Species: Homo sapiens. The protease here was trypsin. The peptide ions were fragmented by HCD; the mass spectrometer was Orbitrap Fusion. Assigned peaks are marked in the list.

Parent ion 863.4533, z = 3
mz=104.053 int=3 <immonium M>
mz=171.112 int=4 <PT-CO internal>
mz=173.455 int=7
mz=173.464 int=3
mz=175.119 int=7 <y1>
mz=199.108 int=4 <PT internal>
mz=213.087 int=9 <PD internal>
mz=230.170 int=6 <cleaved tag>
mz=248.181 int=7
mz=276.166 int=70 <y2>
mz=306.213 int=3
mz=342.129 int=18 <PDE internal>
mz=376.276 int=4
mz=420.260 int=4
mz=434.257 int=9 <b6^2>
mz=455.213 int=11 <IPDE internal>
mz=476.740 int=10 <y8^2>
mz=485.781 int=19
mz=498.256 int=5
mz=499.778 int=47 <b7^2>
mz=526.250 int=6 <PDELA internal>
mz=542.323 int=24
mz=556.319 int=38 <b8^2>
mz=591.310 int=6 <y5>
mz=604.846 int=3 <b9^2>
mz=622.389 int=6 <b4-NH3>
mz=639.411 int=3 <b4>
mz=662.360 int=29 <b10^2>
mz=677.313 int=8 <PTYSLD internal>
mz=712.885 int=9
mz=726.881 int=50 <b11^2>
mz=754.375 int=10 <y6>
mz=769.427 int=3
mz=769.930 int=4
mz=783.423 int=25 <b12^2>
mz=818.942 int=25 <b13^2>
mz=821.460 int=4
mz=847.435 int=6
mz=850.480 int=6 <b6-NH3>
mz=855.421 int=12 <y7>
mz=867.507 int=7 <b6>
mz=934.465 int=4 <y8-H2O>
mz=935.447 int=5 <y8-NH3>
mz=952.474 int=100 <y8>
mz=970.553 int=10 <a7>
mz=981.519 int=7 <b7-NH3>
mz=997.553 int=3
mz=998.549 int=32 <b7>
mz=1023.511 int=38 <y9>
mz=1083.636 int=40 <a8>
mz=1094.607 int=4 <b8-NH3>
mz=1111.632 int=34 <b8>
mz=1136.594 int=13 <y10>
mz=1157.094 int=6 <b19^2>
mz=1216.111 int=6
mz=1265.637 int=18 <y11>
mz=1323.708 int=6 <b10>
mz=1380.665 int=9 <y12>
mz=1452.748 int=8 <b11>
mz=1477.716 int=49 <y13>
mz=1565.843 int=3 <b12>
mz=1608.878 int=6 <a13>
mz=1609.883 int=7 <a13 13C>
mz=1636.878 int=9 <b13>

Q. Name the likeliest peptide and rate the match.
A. (tmt)-GRPVPMMIPDELAPTYSLDTR
Estimated probability: 0.99

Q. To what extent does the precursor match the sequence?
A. Expected m/z 863.4520; deviation +1.5 ppm.

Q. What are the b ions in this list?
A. b4, b6, b7, b8, b9, b10, b11, b12, b13 and b19.

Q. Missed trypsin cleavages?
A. Zero.

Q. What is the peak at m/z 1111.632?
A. The ion at m/z 1111.632 is b8, corresponding to the first 8 residues (GRPVPMMI), charge 1+.